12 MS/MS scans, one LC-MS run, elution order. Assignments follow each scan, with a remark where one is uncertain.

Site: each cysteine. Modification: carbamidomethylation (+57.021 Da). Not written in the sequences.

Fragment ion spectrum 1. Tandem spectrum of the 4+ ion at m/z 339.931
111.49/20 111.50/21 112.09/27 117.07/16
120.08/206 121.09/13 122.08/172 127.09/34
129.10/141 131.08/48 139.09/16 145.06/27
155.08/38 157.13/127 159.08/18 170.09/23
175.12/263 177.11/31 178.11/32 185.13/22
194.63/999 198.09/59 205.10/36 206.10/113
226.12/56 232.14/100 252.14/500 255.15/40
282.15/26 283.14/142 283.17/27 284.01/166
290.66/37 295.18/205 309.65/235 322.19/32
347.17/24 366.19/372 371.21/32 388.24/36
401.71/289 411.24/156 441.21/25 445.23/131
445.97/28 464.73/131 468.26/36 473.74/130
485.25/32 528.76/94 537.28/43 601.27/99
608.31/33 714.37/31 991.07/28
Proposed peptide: KGPGAGSALDDGRR
ID confidence: 99%
Explained intensity: 72%
Matched peaks: 112.09 -> imm(R-NH3), 117.07 -> internal GS-CO, 127.09 -> internal GP-CO, 131.08 -> internal SA-CO, 145.06 -> internal GS, 155.08 -> internal GP, 157.13 -> internal AL-CO, 159.08 -> internal SA, 175.12 -> y1+, 185.13 -> internal AL, 194.63 -> y3++, 226.12 -> b6-NH3++, 252.14 -> y4++, 283.14 -> internal GPGA, 309.65 -> y5++, 322.19 -> b4-H2O+, 366.19 -> y6++, 371.21 -> y3-NH3+, 388.24 -> y3+, 401.71 -> y7++, 411.24 -> b5+, 441.21 -> internal PGAGSA, 445.23 -> y8++, 464.73 -> y9-H2O++, 468.26 -> b6+, 473.74 -> y9++, 528.76 -> y11-H2O++, 537.28 -> b7-H2O+, 601.27 -> y5-NH3+, 608.31 -> b8-H2O+

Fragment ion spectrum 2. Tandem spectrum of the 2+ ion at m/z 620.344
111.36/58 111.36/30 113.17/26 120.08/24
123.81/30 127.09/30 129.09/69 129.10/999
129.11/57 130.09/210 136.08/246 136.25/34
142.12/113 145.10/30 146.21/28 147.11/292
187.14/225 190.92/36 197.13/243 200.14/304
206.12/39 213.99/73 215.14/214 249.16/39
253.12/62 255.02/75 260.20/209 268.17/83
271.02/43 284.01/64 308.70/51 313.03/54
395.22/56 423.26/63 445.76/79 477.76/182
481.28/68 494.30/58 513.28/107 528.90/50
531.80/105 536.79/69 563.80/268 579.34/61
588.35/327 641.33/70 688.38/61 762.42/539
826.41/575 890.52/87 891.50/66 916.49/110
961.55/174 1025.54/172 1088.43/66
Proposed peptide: ITAKGQM[Oxidation]AYIK
ID confidence: 99%
Explained intensity: 72%
Matched peaks: 129.10 -> y1-H2O+, 130.09 -> y1-NH3+, 136.08 -> imm(Y), 147.11 -> y1+, 187.14 -> a2+, 197.13 -> b2-H2O+, 200.14 -> internal AK, 215.14 -> b2+, 260.20 -> y2+, 268.17 -> b3-H2O+, 423.26 -> y3+, 445.76 -> y8-CH4SO++, 477.76 -> y8++, 481.28 -> y9-CH4SO++, 494.30 -> y4+, 513.28 -> y9++, 531.80 -> y10-CH4SO++, 563.80 -> y10++, 588.35 -> parent-CH4SO++, 641.33 -> y5+, 826.41 -> y7+, 916.49 -> b9-CH4SO+, 961.55 -> y9-CH4SO+, 1025.54 -> y9+

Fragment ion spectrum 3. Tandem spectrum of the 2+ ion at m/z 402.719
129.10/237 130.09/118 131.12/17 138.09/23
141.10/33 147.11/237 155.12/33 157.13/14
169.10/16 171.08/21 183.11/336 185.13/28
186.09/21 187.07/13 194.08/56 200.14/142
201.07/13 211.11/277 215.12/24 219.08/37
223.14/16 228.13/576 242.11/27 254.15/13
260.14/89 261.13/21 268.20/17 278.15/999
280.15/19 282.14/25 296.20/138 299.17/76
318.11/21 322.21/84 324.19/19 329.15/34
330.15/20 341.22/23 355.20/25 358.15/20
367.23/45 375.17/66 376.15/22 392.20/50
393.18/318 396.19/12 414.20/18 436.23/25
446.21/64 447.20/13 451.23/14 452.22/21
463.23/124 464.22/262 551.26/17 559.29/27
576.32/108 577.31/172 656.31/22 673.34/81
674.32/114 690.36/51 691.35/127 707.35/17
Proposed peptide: LNIAN[Deamidated]MK
ID confidence: 99%
Explained intensity: 70%
Matched peaks: 129.10 -> y1-H2O+, 130.09 -> y1-NH3+, 147.11 -> y1+, 157.13 -> internal IA-CO, 185.13 -> internal IA, 187.07 -> internal AN[Deamidated], 200.14 -> a2+, 211.11 -> b2-NH3+, 228.13 -> b2+, 260.14 -> y2-H2O+, 261.13 -> y2-NH3+, 278.15 -> y2+, 299.17 -> internal NIA, 318.11 -> internal AN[Deamidated]M, 324.19 -> b3-NH3+, 341.22 -> b3+, 375.17 -> y3-H2O+, 376.15 -> y3-NH3+, 393.18 -> y3+, 414.20 -> internal NIAN[Deamidated], 446.21 -> y4-H2O+, 464.22 -> y4+, 577.31 -> y5+, 674.32 -> y6-NH3+, 691.35 -> y6+

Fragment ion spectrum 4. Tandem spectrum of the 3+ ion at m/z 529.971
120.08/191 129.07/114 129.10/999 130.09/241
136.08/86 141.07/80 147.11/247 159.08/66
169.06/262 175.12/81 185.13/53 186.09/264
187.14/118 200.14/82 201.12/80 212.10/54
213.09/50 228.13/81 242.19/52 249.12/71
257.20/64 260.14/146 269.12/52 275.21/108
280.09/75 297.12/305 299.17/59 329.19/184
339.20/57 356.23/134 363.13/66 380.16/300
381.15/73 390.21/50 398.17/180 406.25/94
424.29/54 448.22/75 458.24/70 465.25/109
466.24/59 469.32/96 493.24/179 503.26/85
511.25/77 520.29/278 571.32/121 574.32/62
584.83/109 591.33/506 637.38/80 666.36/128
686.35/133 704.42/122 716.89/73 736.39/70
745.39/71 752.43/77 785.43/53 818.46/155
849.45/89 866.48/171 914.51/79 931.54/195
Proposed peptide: EGQTIKLNIANMKK
ID confidence: 99%
Explained intensity: 54%
Matched peaks: 129.10 -> y1-H2O+, 130.09 -> y1-NH3+, 147.11 -> y1+, 159.08 -> a2+, 169.06 -> b2-H2O+, 257.20 -> y2-H2O+, 275.21 -> y2+, 297.12 -> b3-H2O+, 299.17 -> internal NIA, 356.23 -> internal KLN, 398.17 -> b4-H2O+, 406.25 -> y3+, 469.32 -> internal IKLN, 503.26 -> y4-NH3+, 511.25 -> b5-H2O+, 520.29 -> y4+, 591.33 -> y5+, 704.42 -> y6+, 752.43 -> b7-H2O+, 818.46 -> y7+, 866.48 -> b8-H2O+, 914.51 -> y8-NH3+, 931.54 -> y8+

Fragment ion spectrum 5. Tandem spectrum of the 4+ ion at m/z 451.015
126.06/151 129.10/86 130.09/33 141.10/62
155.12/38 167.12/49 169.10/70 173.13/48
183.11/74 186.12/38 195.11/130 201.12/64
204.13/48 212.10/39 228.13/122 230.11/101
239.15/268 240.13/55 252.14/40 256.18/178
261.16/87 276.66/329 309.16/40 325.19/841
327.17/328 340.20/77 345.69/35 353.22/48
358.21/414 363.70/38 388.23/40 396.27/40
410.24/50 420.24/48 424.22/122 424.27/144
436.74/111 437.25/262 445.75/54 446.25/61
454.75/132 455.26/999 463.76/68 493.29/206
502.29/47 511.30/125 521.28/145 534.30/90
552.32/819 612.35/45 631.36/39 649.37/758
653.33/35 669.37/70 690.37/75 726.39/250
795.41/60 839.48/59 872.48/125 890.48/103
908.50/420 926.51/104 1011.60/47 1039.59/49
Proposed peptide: VRPASTGGLSLLPPPPGGK
ID confidence: 99%
Explained intensity: 78%
Matched peaks: 129.10 -> y1-H2O+, 130.09 -> y1-NH3+, 141.10 -> internal PA-CO, 167.12 -> internal PP-CO, 169.10 -> internal PA, 173.13 -> internal LS-CO, 183.11 -> internal LS-H2O, 186.12 -> y2-H2O+, 195.11 -> internal PP, 201.12 -> internal LS, 204.13 -> y2+, 212.10 -> internal PGG, 228.13 -> y5++, 239.15 -> b2-NH3+, 252.14 -> internal PPG, 256.18 -> b2+, 261.16 -> y3+, 276.66 -> y6++, 309.16 -> internal PPGG, 325.19 -> y7++, 340.20 -> y4-H2O+, 358.21 -> y4+, 363.70 -> b8++, 396.27 -> a4+, 420.24 -> b9++, 424.27 -> b4+, 454.75 -> b10-H2O++, 455.26 -> y5+, 463.76 -> b10++, 493.29 -> b5-H2O+, 511.30 -> b5+, 552.32 -> y6+, 612.35 -> b6+, 649.37 -> y7+, 669.37 -> b7+, 726.39 -> b8+, 839.48 -> b9+, 908.50 -> b10-H2O+, 926.51 -> b10+, 1011.60 -> a11+, 1039.59 -> b11+

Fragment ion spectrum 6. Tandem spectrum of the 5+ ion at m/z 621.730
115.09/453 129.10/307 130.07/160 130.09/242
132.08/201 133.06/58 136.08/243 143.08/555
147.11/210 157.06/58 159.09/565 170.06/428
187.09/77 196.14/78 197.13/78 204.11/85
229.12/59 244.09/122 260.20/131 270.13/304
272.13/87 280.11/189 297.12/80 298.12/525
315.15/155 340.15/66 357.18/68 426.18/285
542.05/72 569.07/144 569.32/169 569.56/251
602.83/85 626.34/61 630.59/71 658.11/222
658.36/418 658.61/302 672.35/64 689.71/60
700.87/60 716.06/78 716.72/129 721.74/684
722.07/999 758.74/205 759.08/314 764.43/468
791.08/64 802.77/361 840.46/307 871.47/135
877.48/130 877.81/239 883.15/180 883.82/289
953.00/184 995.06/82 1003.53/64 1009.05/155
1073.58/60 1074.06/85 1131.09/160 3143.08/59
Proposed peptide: AAEWQLDQPSWSGRLRITAKGQMAYIK
ID confidence: 90%
Explained intensity: 45%
Matched peaks: 115.09 -> a2+, 129.10 -> y1-H2O+, 130.09 -> y1-NH3+, 136.08 -> imm(Y), 143.08 -> b2+, 147.11 -> y1+, 159.09 -> imm(W), 260.20 -> y2+, 272.13 -> b3+, 357.18 -> internal QLD, 721.74 -> y19+++, 722.07 -> y19+++ 13C, 764.43 -> y20+++, 802.77 -> y21+++, 840.46 -> y22+++, 883.15 -> y23+++, 1073.58 -> y19-NH3++

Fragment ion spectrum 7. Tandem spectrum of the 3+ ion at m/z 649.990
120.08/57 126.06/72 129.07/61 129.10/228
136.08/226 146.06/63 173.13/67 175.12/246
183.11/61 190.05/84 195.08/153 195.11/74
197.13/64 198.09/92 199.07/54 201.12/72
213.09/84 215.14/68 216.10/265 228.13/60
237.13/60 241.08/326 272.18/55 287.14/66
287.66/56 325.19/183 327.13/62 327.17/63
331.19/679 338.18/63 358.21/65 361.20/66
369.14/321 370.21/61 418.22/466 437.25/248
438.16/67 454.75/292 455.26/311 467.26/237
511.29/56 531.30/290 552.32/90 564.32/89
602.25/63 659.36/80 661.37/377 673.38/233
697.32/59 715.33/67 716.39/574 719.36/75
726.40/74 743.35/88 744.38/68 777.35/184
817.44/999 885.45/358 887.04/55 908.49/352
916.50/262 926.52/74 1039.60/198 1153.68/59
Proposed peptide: EEQSQITSQVTGQIGWR picked at isotope +1
ID confidence: 70%
Close rivals: EEQSQITSQ[Deamidated]VTGQIGWR [20%]
Matched peaks under the best match: 175.12 -> y1+, 241.08 -> b2-H2O+, 287.14 -> internal TGQ, 361.20 -> y2+, 369.14 -> b3-H2O+, 418.22 -> y3+, 531.30 -> y4+, 602.25 -> b5+, 659.36 -> y5+, 697.32 -> b6-H2O+, 715.33 -> b6+, 716.39 -> y6+, 817.44 -> y7+, 916.50 -> y8+

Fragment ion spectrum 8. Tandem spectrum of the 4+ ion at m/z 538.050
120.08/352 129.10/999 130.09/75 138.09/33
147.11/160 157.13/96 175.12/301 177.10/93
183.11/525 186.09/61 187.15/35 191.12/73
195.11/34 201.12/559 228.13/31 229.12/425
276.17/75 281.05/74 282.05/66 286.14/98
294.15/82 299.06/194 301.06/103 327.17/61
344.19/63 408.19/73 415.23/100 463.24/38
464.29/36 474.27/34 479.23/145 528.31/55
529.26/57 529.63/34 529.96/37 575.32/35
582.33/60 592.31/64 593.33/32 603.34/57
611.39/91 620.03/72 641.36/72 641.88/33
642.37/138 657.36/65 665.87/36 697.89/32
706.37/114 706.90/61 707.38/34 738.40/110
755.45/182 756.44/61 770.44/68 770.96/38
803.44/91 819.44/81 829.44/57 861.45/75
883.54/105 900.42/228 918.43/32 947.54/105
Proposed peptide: LDLGFKEGQTIKLNIANM[Oxidation]K
ID confidence: 99%
Explained intensity: 53%
Matched peaks: 120.08 -> imm(F), 129.10 -> y1-H2O+, 130.09 -> y1-NH3+, 147.11 -> y1+, 201.12 -> a2+, 229.12 -> b2+, 286.14 -> internal DLG, 294.15 -> y2+, 344.19 -> y3-CH4SO+, 408.19 -> y3+, 415.23 -> y4-CH4SO+, 474.27 -> y8++, 479.23 -> y4+, 528.31 -> y5-CH4SO+, 592.31 -> y5+, 603.34 -> y16+++, 657.36 -> b6-NH3+, 665.87 -> b12++, 738.40 -> y13++, 770.44 -> b14-H2O++, 803.44 -> b7+, 819.44 -> y7+, 883.54 -> y8-CH4SO+, 947.54 -> y8+

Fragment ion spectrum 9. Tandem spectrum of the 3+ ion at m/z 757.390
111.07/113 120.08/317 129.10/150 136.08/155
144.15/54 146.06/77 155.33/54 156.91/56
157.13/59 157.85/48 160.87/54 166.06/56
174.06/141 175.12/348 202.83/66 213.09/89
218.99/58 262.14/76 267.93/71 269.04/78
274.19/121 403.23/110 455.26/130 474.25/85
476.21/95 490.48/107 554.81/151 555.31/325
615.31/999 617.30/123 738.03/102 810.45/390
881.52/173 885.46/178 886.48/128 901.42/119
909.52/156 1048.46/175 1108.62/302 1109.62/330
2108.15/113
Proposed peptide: LRDQPSLVQAIFNGDPDEVR picked at isotope +1
ID confidence: 85%
Explained intensity: 65%
Matched peaks: 120.08 -> imm(F), 175.12 -> y1+, 213.09 -> internal DP, 274.19 -> y2+, 403.23 -> y3+, 455.26 -> b8++, 554.81 -> b10++, 555.31 -> b10++ 13C, 615.31 -> y5+, 810.45 -> b7+, 881.52 -> a8+, 901.42 -> y8+, 909.52 -> b8+, 1048.46 -> y9+, 1108.62 -> b10+, 1109.62 -> b10+ 13C

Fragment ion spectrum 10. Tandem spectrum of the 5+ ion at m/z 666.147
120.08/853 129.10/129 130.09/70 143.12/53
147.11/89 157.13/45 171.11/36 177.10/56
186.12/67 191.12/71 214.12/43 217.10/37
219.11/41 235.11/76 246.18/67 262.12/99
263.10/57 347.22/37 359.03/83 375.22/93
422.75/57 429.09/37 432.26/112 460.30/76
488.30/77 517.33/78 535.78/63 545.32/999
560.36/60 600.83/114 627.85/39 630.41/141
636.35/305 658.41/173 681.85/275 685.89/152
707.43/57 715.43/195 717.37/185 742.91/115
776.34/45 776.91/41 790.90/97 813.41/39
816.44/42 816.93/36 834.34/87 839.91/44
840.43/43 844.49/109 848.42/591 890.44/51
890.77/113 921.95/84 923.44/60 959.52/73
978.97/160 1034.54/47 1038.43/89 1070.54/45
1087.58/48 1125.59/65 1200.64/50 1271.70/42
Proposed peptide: RAFIGIGFGDRGDAFDFNVALQDHFKWVK
ID confidence: 99%
Explained intensity: 89%
Matched peaks: 120.08 -> imm(F), 129.10 -> y1-H2O+, 130.09 -> y1-NH3+, 143.12 -> internal IG-CO, 147.11 -> y1+, 171.11 -> internal IG, 186.12 -> internal NV-CO, 191.12 -> internal AF-CO, 214.12 -> internal NV, 219.11 -> internal AF, 235.11 -> internal FD-CO, 246.18 -> y2+, 262.12 -> internal FN, 263.10 -> internal FD, 347.22 -> a3+, 375.22 -> b3+, 422.75 -> y6++, 432.26 -> y3+, 460.30 -> a4+, 488.30 -> b4+, 517.33 -> a5+, 535.78 -> y8-NH3++, 545.32 -> b5+, 560.36 -> y4+, 600.83 -> y9++, 630.41 -> a6+, 636.35 -> y10++, 658.41 -> b6+, 681.85 -> b13++, 685.89 -> y11++, 707.43 -> y5+, 715.43 -> b7+, 717.37 -> b14++, 742.91 -> y12++, 790.90 -> b15++, 816.44 -> y13++, 839.91 -> b16-NH3++, 844.49 -> y6+, 848.42 -> b16++, 890.44 -> y23+++, 890.77 -> y23+++ 13C, 921.95 -> b17++, 959.52 -> y7+, 978.97 -> b18++, 1034.54 -> b10+, 1070.54 -> y8-NH3+, 1087.58 -> y8+, 1271.70 -> y10+

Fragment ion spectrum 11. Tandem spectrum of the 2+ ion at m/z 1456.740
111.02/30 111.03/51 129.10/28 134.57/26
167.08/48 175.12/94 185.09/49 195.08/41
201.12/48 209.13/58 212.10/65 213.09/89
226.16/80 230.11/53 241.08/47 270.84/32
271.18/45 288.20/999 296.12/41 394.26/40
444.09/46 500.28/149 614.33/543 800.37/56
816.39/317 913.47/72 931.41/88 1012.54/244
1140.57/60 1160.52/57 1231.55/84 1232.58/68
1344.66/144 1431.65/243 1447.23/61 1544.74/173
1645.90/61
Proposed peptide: KPSETQELVQQVLSLATQDSDNPDLR picked at isotope +1
ID confidence: 90%
Explained intensity: 88%
Matched peaks: 167.08 -> internal PS-H2O, 175.12 -> y1+, 185.09 -> internal PS, 201.12 -> internal LS, 209.13 -> b2-NH3+, 212.10 -> internal NP, 213.09 -> internal PD, 226.16 -> b2+, 230.11 -> internal TQ, 271.18 -> y2-NH3+, 288.20 -> y2+, 500.28 -> y4+, 614.33 -> y5+, 800.37 -> b7+, 816.39 -> y7+, 913.47 -> b8+, 931.41 -> y8+, 1012.54 -> b9+, 1140.57 -> b21-H2O++, 1160.52 -> y10+, 1231.55 -> y11+, 1344.66 -> y12+, 1431.65 -> y13+, 1447.23 -> parent-H2O++, 1544.74 -> y14+

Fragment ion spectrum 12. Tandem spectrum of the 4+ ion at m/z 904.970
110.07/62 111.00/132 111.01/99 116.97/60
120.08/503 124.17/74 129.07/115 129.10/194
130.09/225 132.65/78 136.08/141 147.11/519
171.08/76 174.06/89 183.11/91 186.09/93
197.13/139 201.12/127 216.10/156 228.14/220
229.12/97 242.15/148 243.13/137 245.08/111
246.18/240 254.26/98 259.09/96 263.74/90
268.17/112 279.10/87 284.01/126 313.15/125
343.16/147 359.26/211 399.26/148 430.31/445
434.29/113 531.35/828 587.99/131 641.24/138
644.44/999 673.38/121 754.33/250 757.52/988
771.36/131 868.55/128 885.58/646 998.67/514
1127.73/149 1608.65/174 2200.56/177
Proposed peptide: IDNADELLESFLEGFHDESTQVQLQLLTAIVK picked at isotope +1
ID confidence: 90%
Explained intensity: 74%
Matched peaks: 110.07 -> imm(H), 120.08 -> imm(F), 129.10 -> y1-H2O+, 130.09 -> y1-NH3+, 147.11 -> y1+, 186.09 -> internal NA, 201.12 -> a2+, 228.14 -> internal QV, 229.12 -> b2+, 242.15 -> internal QL, 243.13 -> internal EL, 245.08 -> internal DE, 246.18 -> y2+, 359.26 -> y3+, 399.26 -> internal LLTA, 430.31 -> y4+, 434.29 -> y8-H2O++, 531.35 -> y5+, 641.24 -> b6-NH3+, 644.44 -> y6+, 754.33 -> b7-NH3+, 757.52 -> y7+, 771.36 -> b7+, 868.55 -> y8-NH3+, 885.58 -> y8+, 998.67 -> y9+

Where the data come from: Taxonomy: Homo sapiens. Proteolysis was carried out with trypsin. Fragmentation type: HCD.